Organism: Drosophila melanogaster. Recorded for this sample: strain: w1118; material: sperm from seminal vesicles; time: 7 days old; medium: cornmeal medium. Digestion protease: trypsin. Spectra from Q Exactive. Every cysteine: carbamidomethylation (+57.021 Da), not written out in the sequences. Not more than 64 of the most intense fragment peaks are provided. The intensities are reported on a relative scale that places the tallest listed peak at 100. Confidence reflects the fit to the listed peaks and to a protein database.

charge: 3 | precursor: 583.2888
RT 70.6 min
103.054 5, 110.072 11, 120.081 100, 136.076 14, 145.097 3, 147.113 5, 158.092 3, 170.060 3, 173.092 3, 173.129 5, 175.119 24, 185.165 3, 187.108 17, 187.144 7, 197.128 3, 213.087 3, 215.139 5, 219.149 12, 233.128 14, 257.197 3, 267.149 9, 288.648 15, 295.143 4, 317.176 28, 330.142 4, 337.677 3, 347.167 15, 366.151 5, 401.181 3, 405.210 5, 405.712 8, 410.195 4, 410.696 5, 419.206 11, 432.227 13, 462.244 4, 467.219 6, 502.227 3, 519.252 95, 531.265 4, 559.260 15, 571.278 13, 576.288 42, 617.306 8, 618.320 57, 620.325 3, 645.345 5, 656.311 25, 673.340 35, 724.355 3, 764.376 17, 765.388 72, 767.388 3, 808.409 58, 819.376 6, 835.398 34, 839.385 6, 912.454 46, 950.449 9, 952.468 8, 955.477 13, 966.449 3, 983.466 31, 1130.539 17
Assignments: immonium F at 120.081, y5 at 519.252, y7 at 765.388, y6 at 618.320, y8 at 912.454, b5 at 576.288, b6 at 673.340, b8 at 983.466, b6-NH3 at 656.311, y1 at 175.119, b9 at 1130.539, y3 at 347.167, b5++ at 288.648, b5-NH3 at 559.260, immonium Y at 136.076, a8 at 955.477, immonium H at 110.072, FF-CO internal at 267.149, b7-NH3 at 819.376, HNN internal at 366.151, a6 at 645.345, y3-NH3 at 330.142, FF internal at 295.143, b7-NH3++ at 410.195, b4 at 462.244, y5-NH3 at 502.227, y4-NH3 at 401.181, y1-NH3 at 158.092, b8-NH3 at 966.449, TA internal at 173.092, TA-CO internal at 145.097
Candidate peptides:
1. PLHNNPYFFVTAGDR (very strong)
Elemental formula: C81H114N22O22
Monoisotopic mass: 1746.8478 Da
Precursor mass error: -1.8 ppm
Share of listed intensity explained: 68%
Cleavages seen: 9 of 14
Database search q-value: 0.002